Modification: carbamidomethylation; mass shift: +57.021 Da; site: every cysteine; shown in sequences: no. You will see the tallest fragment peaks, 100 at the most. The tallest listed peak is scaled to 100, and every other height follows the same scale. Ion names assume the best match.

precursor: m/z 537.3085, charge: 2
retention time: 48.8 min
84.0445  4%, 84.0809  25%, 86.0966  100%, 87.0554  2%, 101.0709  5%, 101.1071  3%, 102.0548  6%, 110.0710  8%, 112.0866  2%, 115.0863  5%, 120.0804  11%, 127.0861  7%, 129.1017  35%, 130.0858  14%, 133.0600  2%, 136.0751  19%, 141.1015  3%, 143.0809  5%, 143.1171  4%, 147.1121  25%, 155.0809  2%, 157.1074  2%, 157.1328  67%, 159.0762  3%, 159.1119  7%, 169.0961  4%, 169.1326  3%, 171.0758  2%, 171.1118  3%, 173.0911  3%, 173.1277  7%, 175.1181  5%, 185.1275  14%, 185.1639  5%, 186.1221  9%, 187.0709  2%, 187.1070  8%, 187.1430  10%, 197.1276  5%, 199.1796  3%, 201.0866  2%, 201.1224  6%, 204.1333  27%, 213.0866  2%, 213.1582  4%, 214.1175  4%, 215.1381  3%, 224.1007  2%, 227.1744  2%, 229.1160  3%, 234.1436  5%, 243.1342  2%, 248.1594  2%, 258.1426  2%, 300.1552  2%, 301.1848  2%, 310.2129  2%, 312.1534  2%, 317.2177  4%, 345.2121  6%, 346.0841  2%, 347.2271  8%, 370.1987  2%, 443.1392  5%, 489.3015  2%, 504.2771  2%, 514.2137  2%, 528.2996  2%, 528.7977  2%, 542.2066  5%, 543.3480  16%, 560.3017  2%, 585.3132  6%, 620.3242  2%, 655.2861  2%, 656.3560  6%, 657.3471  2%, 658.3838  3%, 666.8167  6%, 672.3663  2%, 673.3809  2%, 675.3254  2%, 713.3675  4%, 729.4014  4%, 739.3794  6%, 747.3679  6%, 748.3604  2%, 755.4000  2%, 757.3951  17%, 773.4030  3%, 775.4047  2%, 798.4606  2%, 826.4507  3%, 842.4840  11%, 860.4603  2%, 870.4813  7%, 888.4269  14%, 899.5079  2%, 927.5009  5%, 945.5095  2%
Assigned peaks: L/I immonium = 86.0966; y1-H2O+ = 129.1017; y2+ = 204.1333; y1+ = 147.1121; K-NH3 immonium = 84.0809; b6+ = 757.3951; y1-NH3+ = 130.0858; a7+ = 842.4840; y2-H2O+ = 186.1221; y2-NH3+ = 187.1070; b7+ = 870.4813; y4-NH3++ = 201.1224; b6-H2O+ = 739.3794; b5+ = 656.3560; b4+ = 585.3132; E immonium = 102.0548; b8+ = 927.5009; E-H2O immonium = 84.0445; y3+ = 317.2177; a6+ = 729.4014; K immonium = 101.1071; precursor-NH3++ = 528.7977; R-NH3 immonium = 112.0866; precursor-H2O++ = 528.2996; y5+ = 489.3015; b6-H2O++ = 370.1987; a8+ = 899.5079
Leading candidate: RIWEATIGK (0.98)
Theoretical neutral mass: 1072.6029 Da
Mass error: -0.4 ppm
Matched intensity: 48%
Bond coverage: 5 of 8
Precursor neutral mass: 1072.602 Da
Residues whose order the peaks leave open: R1-E4

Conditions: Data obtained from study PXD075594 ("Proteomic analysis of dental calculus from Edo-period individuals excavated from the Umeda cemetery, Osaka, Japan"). Conditions of this sample: organism: Homo sapiens; material: dental calculus (archaeological). Digest: trypsin. Which instrument and fragmentation? Q Exactive Plus and HCD.